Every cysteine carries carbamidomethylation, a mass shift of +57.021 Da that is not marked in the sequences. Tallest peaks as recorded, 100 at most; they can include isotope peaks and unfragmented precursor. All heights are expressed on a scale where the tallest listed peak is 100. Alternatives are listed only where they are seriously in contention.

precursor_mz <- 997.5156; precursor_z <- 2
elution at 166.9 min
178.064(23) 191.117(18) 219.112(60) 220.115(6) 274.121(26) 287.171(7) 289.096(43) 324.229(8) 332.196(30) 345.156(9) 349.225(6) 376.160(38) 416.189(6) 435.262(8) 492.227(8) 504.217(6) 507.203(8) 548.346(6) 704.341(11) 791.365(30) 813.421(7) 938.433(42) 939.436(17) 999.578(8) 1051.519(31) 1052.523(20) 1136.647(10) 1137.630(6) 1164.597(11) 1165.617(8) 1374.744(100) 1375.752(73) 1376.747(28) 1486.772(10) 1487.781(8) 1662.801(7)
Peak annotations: 376.160 y3 +HGY, 504.217 y4 +Q, 704.341 y6 +SL, 791.365 y7 +S, 938.433 y8 +F, 1051.519 y9 +L, 1164.597 y10 +L, 1374.744 y12 +PL, 219.112 b2 +FA, 332.196 b3 +L, 492.227 b4 +C, 191.117 a2, 274.121 internal LC, 289.096 internal CQ, 324.229 internal PLL, 345.156 internal ALC, 220.115 b2 isotope, 939.436 y8 isotope, 1052.523 y9 isotope, 1375.752 y12 isotope, 1376.747 y12 2nd isotope
Leading candidate: FALCQPLLLFSSLQHGY
Estimated confidence: 0.99
PTMs: only the fixed ones
Chemical formula: C94H140N22O24S
Calculated monoisotopic mass: 1993.0132 Da
Backbone bonds with an ion: 11 of 16
Protein's organism: Mus musculus
Precursor neutral mass: 1993.017 Da
Specificity: one end was not made by the enzyme
Order not fixed by the main ion series: F1-A2, P6-L7, S12-L13, H15-Y17

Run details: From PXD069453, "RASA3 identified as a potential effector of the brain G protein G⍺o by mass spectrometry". The biological source of the sample is Mus musculus. Conditions of this sample: material: whole brain lysate immunoprecipitate; treatment: anti-Gαo IP, GDP; dose: 100 µM nucleotide; extract: gel plug in-gel tryptic digest. Protease for the digest: trypsin. The peptides were measured on Q Exactive Plus.